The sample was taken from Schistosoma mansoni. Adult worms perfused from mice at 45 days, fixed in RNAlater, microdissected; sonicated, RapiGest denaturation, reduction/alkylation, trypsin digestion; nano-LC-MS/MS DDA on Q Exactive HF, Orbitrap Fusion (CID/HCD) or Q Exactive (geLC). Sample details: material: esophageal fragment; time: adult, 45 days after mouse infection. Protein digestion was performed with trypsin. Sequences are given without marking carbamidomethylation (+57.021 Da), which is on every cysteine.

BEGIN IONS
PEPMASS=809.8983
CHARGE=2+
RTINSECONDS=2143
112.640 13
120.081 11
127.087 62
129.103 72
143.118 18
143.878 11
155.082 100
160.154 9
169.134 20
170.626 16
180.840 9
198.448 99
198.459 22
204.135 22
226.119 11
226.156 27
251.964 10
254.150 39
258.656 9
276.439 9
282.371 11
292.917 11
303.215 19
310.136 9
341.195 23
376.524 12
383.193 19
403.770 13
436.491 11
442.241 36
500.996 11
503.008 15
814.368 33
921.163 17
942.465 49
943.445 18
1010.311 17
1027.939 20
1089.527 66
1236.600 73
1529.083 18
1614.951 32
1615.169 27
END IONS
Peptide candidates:
- GPVEFFKEQDTHGK - secure
Modifications: none
Monoisotopic mass: 1617.7787 Da
Mass error: +2.1 ppm
Explained intensity: 55%
Cleavages seen: 9 of 13
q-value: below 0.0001
From protein: LTD domain-containing protein (A0A5K4FFR4)
Residues: 461-474
Measured neutral mass: 1617.782 Da
Order taken from the database: G1-P2, E8-D10, G13-K14
Assignments: {"204.135": "y2", "341.195": "y3", "442.241": "y4", "814.368": "y7", "942.465": "y8", "1089.527": "y9", "1236.600": "y10", "155.082": "b2", "254.150": "b3", "383.193": "b4", "129.103": "y1-H2O", "127.087": "a2", "226.156": "a3", "120.081": "imm. F"}